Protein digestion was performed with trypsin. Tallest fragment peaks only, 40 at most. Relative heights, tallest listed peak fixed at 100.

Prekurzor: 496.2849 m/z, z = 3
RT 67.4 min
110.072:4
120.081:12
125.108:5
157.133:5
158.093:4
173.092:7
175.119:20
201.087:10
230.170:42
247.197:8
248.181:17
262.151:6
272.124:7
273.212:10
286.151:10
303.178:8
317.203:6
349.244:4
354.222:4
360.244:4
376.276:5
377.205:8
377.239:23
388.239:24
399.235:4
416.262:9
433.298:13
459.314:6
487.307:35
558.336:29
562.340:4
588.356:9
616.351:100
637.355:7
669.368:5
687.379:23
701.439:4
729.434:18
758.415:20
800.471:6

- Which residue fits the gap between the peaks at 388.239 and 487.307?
  Taking the difference yields 99.068, in agreement with valine (V), residue mass 99.068.

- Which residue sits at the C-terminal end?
  R (arginine).

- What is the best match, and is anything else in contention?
    (tmt)-SAVEIAEAALQR, 99%

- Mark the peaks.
  y1-NH3 158.093; internal AE-CO 173.092; y1 175.119; internal AE 201.087; whole tag 230.170; internal AEA 272.124; y2-NH3 286.151; y2 303.178; b1 317.203; a2 360.244; b2 388.239; y3-NH3 399.235; y3 416.262; a3 459.314; b3 487.307; y5 558.336; a4 588.356; b4 616.351; y6-H2O 669.368; y6 687.379; a5 701.439; b5 729.434; y7 758.415; b6 800.471

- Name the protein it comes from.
  Glutamyl-tRNA(Gln) amidotransferase subunit A (gatA, Q31LC2), residues 17 to 28 (not unique: other genes encoding it, 1).

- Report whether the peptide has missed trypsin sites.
  None were missed.

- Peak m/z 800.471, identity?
  At m/z 800.471: b6, corresponding to the first 6 residues (SAVEIA), charge 1+.

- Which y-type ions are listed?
  y1, y2, y3, y5, y6 and y7.